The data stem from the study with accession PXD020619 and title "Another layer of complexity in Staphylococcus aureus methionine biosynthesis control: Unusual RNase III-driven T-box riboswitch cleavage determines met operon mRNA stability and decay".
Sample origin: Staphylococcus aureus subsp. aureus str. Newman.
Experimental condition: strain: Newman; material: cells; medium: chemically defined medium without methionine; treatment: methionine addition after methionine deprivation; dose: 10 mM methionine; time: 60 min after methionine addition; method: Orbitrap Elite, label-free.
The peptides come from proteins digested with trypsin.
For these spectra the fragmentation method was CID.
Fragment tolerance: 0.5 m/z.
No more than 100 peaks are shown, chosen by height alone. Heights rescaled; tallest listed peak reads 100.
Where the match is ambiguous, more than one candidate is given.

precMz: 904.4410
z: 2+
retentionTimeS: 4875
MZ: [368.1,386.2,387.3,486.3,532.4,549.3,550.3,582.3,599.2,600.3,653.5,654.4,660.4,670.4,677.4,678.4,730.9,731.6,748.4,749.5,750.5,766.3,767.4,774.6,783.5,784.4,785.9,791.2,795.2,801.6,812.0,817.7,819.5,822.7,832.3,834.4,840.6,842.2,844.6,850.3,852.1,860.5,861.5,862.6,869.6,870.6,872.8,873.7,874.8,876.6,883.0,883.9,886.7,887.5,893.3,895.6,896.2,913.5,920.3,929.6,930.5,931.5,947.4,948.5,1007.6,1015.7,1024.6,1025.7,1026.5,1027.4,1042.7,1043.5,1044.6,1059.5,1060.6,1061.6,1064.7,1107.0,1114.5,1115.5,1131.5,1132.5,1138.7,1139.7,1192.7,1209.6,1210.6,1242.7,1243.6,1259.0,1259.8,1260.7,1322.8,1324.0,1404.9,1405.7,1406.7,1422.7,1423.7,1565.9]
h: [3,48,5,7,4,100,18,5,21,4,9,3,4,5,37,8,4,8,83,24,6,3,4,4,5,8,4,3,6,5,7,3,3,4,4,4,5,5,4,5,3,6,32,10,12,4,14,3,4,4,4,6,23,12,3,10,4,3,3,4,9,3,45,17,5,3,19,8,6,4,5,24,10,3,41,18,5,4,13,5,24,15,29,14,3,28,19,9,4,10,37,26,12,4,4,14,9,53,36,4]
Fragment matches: 386.2 (y3+ +PNR) | 549.3 (y4+ +Y) | 677.4 (y5+ +Q) | 748.4 (y6+ +A) | 861.5 (y7+ +I) | 1024.6 (y8+ +Y) | 1138.7 (y9+ +N) | 1209.6 (y10+ +A) | 1322.8 (y11+ +L) | 1565.9 (y13+ +DQ) | 783.5 (y13++) | 840.6 (y14++ +N) | 486.3 (b4+) | 599.2 (b5+ +L) | 670.4 (b6+ +A) | 784.4 (b7+ +N) | 947.4 (b8+ +Y) | 1060.6 (b9+ +I) | 1131.5 (b10+ +A) | 1259.8 (b11+ +Q) | 1422.7 (b12+ +Y) | 532.4 (y4-NH3+) | 660.4 (y5-NH3+) | 582.3 (b5-NH3+) | 766.3 (b7-H2O+) | 767.4 (b7-NH3+) | 1043.5 (b9-NH3+) | 1114.5 (b10-NH3+) | 1405.7 (b12-NH3+) | 895.6 (prec-H2O++) | 387.3 (y3+ isotope) | 550.3 (y4+ isotope) | 600.3 (b5+ isotope) | 678.4 (y5+ isotope) | 749.5 (y6+ isotope) | 862.6 (y7+ isotope) | 948.5 (b8+ isotope) | 1025.7 (y8+ isotope) | 1044.6 (b9-NH3+ isotope) | 1061.6 (b9+ isotope) | 1115.5 (b10-NH3+ isotope) | 1132.5 (b10+ isotope) | 1139.7 (y9+ isotope) | 1210.6 (y10+ isotope) | 1260.7 (b11+ isotope) | 1324.0 (y11+ isotope) | 1406.7 (b12-NH3+ isotope) | 1423.7 (b12+ isotope)
Hits:
* (+57.02)-ANDQLANYIAQYPNR [0.80]